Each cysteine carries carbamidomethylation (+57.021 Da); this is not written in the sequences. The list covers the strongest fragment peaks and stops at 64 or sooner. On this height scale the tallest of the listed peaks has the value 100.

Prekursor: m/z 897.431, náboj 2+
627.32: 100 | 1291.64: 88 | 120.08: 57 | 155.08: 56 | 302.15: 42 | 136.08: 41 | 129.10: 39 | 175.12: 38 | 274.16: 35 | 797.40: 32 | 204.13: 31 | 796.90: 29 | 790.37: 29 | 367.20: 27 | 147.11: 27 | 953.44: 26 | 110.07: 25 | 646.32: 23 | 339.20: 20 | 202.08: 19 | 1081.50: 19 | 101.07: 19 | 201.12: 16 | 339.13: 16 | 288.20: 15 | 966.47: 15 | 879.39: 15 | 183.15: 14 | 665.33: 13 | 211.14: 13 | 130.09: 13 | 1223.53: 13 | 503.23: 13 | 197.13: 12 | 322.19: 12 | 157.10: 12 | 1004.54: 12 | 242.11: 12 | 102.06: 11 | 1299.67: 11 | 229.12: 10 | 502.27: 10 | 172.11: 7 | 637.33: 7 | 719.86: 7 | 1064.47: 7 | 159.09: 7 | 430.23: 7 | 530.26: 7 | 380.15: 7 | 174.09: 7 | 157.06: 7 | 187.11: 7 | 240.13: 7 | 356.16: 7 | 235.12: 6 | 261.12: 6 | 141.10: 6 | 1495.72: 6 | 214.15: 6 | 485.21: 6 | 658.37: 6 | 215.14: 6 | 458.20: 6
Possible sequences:
1. NSPGFPLQYYPYYGK: 0.99
Monoisotopic mass: 1792.8461 Da; Share of listed intensity explained: 72%; Protein match: Sodium/potassium-transporting ATPase subunit beta-1 (ATP1B1, P05026); Protein positions: 234-248; Species: Homo sapiens; Observed mass: 1792.847 Da
Fragment ions: y1 (147.11), y2 (204.13), y3 (367.20), y4 (530.26), y5 (627.32), y6 (790.37), y7 (953.44), y8 (1081.50), y10 (1291.64), y10^2+ (646.32), y11^2+ (719.86), y12 (1495.72), y13^2+ (796.90), b2 (202.08), b4 (356.16), b5 (503.23), y1-18 (129.10), y1-17 (130.09), y2-17 (187.11), y8-17 (1064.47), b4-17 (339.13), b5-18 (485.21), a2 (174.09), internal PG (155.08), internal PL-28 (183.15), internal PL (211.14), internal SPG (242.11), internal YP (261.12), internal PGF (302.15), internal PLQ (339.20), internal PLQY (502.27), internal PLQYY (665.33), imm Q (101.07), imm F (120.08), imm Y (136.08), y13^2+ M+1 (797.40)

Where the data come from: In terms of species, the sample is from Homo sapiens. Conditions of this sample: material: kidney tissue; method: LC-MS/MS, Q Exactive HF. The method of fragmentation was HCD.